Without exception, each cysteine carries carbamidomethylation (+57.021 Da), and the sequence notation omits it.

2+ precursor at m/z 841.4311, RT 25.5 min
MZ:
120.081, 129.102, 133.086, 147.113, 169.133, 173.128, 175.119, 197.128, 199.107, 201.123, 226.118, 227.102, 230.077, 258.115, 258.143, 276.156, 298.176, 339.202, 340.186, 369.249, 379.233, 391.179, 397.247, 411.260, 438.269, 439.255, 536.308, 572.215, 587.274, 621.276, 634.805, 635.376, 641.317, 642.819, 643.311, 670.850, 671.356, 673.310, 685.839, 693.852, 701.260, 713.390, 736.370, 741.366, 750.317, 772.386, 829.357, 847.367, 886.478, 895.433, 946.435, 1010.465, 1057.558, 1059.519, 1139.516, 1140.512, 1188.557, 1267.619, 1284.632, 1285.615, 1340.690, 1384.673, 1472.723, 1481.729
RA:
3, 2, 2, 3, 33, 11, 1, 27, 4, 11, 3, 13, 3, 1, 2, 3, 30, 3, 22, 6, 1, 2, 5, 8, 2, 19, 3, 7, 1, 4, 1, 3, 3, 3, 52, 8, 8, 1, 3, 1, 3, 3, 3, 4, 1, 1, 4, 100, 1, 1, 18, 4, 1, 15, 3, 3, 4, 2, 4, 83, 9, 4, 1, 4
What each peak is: 147.113 -> y1 | 276.156 -> y2 | 391.179 -> y3 | 621.276 -> y5 | 750.317 -> y6 | 847.367 -> y7 | 946.435 -> y8 | 1059.519 -> y9 | 1188.557 -> y10 | 1285.615 -> y11 | 643.311 -> y11++ | 1384.673 -> y12 | 1481.729 -> y13 | 741.366 -> y13++ | 201.123 -> b2 | 298.176 -> b3 | 397.247 -> b4 | 129.102 -> y1-H2O | 258.143 -> y2-H2O | 829.357 -> y7-H2O | 1267.619 -> y11-H2O | 634.805 -> y11-NH3++ | 379.233 -> b4-H2O | 173.128 -> a2 | 369.249 -> a4 | 169.133 -> internal-PV-CO | 197.128 -> internal-PV | 199.107 -> internal-PQ(+0.98)-CO | 227.102 -> internal-PQ(+0.98) | 340.186 -> internal-PQ(+0.98)L | 439.255 -> internal-VPQ(+0.98)L | 536.308 -> internal-PVPQ(+0.98)L | 572.215 -> internal-PETED | 635.376 -> internal-PVPQ(+0.98)LV | 701.260 -> internal-PETEDE
Top candidate: SLPVPQ(+0.98)LVPETEDEK
Confidence in the match: firm
Other contenders: nothing close
Molecular formula: C74H120N16O28
Mass error: +1.1 ppm
Bond coverage: 12 of 14
Species: Homo sapiens
Order not shown by the fragments: S1-L2, T11-E12

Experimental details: Material from Homo sapiens was analysed. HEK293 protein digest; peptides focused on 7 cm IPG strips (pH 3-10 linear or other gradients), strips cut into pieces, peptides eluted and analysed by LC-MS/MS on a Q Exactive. Recorded for this sample: run type: fraction series; strain: HEK293; material: cells; fraction: 06. Protease used: trypsin. Fragmentation | HCD.